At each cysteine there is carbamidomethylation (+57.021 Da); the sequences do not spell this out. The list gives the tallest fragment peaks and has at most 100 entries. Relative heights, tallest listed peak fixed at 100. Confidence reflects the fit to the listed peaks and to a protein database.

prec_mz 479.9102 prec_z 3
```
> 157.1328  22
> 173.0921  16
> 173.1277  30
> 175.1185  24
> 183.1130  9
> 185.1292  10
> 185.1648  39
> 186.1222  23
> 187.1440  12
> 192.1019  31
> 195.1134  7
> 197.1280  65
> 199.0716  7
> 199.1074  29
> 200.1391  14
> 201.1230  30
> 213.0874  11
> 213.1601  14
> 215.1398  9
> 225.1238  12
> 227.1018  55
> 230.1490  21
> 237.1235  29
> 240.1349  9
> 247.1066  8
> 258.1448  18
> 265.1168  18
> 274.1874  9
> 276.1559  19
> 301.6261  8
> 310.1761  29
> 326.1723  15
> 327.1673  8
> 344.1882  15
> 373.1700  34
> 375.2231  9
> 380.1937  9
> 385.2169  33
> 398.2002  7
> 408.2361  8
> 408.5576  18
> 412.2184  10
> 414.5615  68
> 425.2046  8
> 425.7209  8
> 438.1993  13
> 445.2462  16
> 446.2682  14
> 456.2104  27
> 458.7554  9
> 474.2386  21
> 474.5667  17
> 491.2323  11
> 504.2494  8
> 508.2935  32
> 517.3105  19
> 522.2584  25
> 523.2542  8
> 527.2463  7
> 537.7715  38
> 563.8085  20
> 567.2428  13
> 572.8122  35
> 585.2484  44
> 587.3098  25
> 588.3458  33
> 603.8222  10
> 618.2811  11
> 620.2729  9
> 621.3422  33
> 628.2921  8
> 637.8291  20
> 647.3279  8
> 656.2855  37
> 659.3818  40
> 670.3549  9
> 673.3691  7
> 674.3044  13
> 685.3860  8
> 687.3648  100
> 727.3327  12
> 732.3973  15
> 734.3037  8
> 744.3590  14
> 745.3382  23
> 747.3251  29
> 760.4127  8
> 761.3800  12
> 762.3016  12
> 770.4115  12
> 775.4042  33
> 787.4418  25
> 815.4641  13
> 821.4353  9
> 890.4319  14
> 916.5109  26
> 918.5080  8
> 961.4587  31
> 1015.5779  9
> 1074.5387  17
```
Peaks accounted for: 237.1235 -> a2 | 247.1066 -> b2-18 | 258.1448 -> y2-18 | 265.1168 -> b2 | 276.1559 -> y2 | 474.2386 -> parent-17^3 | 537.7715 -> y9^2 | 587.3098 -> y10^2 | 637.8291 -> y11^2 | 647.3279 -> y5 | 744.3590 -> y6-17 | 761.3800 -> y6 | 890.4319 -> y7 | 961.4587 -> y8 | 1074.5387 -> y9
Interpretation: YTVLAENKNEEK [0.90]
Modifications: none
Chemical formula: C62H100N16O23
Bond coverage: 8 of 11
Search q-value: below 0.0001
Precursor neutral mass: 1436.709 Da
Likely interfering peptide: TAQAAAALSR [z=2] - 173.0921 -> b2 | 175.1185 -> y1 | 446.2682 -> y4 | 517.3105 -> y5 | 588.3458 -> y6 | 659.3818 -> y7 | 787.4418 -> y8

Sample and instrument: Species: Cricetulus griseus. The sample: strain: CHO-K1 (monoclonal antibody producing); material: cells; medium: SFM-II; treatment: 37 °C (no shift). The enzyme used for digestion was trypsin. Instrument = Orbitrap Eclipse; fragmentation = HCD.